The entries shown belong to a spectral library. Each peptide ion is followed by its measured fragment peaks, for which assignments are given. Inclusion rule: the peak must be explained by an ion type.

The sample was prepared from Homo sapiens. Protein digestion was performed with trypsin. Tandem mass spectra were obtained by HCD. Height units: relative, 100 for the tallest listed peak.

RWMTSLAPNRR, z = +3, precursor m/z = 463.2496
112.087	12	imm R-NH3
157.108	14	y1-H2O
159.091	24	imm W
175.119	66	y1
263.147	21	y4-NH3^2
271.661	37	y4^2
307.180	18	y5^2
322.650	10	b5-H2O^2
457.248	16	precursor-H2O^3
457.575	100	precursor-NH3^3
457.763	10	y8^2
523.281	29	y9^2
525.288	71	y4-NH3
542.314	41	y4
557.268	10	b4-H2O
575.273	12	b4
596.326	19	y5-NH3
607.317	9	b10^2
607.810	19	y10-NH3^2
613.352	8	y5
616.320	74	y10^2
644.294	28	b5-H2O
645.286	11	b5-NH3
662.306	61	b5
747.397	18	a6
775.393	36	b6
818.434	13	a7
846.429	17	b7
Confidence: secure, 99%